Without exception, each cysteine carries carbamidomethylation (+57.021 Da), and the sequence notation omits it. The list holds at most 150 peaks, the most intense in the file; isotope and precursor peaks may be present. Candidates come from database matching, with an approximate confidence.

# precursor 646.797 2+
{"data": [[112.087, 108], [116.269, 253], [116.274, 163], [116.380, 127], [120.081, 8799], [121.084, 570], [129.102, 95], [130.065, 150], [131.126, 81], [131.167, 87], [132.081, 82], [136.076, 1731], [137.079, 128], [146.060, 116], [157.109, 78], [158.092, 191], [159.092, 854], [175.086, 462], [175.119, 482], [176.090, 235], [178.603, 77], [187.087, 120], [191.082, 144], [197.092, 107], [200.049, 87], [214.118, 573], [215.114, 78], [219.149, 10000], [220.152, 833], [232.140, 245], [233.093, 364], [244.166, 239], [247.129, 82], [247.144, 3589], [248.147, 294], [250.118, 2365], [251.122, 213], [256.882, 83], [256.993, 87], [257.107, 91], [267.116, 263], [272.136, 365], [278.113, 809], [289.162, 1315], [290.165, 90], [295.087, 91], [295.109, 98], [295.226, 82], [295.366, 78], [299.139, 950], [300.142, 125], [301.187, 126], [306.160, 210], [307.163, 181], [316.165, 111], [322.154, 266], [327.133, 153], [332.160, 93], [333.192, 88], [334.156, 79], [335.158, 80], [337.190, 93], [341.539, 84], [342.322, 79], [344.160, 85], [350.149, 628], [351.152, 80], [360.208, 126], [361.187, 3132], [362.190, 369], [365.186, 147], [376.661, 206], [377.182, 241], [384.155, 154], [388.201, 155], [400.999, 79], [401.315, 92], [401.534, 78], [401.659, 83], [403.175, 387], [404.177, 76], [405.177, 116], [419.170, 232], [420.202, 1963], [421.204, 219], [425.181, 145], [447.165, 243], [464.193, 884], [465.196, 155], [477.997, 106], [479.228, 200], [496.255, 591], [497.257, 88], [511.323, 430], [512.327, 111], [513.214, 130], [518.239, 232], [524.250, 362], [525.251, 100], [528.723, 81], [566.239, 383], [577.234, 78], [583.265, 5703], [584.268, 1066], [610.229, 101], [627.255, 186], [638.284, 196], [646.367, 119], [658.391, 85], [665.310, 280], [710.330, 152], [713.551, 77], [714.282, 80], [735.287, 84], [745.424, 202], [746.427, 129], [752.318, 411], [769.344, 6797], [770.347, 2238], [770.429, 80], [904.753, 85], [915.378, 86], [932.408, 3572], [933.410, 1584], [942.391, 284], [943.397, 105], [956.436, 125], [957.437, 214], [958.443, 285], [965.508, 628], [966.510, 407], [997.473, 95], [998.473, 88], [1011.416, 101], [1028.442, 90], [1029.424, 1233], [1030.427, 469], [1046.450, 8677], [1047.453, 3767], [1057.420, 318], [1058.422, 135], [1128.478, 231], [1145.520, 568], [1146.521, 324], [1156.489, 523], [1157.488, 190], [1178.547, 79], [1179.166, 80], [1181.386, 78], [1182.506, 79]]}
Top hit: FVNYWYMGGR (firm)
Molecular formula: C62H81N15O14S
Share of listed intensity explained: 85%
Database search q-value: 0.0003
Order not fixed by the main ion series: none
Peaks accounted for: 112.09 immonium R-NH3 | 120.08 immonium F | 121.08 immonium F M+1 | 136.08 immonium Y | 137.08 immonium Y M+1 | 157.11 y1-H2O | 158.09 y1-NH3 | 159.09 immonium W | 175.12 y1 | 214.12 internal VN | 215.11 y2-NH3 | 219.15 a2 | 220.15 a2 M+1 | 232.14 y2 | 247.14 b2 | 248.15 b2 M+1 | 250.12 internal NY-CO | 251.12 internal NY-CO M+1 | 267.12 internal YM-CO | 272.14 y3-NH3 | 278.11 internal NY | 289.16 y3 | 290.17 y3 M+1 | 295.11 internal YM | 322.15 internal YW-CO | 333.19 a3 | 344.16 b3-NH3 | 350.15 internal YW | 351.15 internal YW M+1 | 361.19 b3 | 362.19 b3 M+1 | 376.66 y6-NH3²⁺ | 377.18 internal VNY | 403.18 y4-NH3 | 404.18 y4-NH3 M+1 | 420.20 y4 | 421.20 y4 M+1 | 464.19 internal NYW | 465.20 internal NYW M+1 | 496.26 a4 | 497.26 a4 M+1 | 513.21 internal YWY | 524.25 b4 | 525.25 b4 M+1 | 566.24 y5-NH3 | 583.27 y5 | 584.27 y5 M+1 | 627.26 internal NYWY | 638.28 precursor-NH3²⁺ | 710.33 b5 | 752.32 y6-NH3 | 769.34 y6 | 770.35 y6 M+1 | 915.38 y7-NH3 | 932.41 y7 | 933.41 y7 M+1 | 1029.42 y8-NH3 | 1030.43 y8-NH3 M+1 | 1046.45 y8 | 1047.45 y8 M+1 | 1145.52 y9 | 1146.52 y9 M+1

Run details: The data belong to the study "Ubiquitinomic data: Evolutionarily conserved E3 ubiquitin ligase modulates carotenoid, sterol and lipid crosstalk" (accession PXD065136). The sample was taken from Phaffia rhodozyma. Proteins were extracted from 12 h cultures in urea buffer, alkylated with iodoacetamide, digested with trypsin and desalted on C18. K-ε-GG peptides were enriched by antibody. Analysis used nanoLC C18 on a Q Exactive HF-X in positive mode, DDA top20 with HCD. Conditions of this sample: strain: CBS 6938; material: cells; time: 12 h culture; extract: K-ε-GG ubiquitin remnant peptide enrichment. The proteins had been digested by trypsin. Spectra were recorded on Q Exactive HF-X using HCD fragmentation.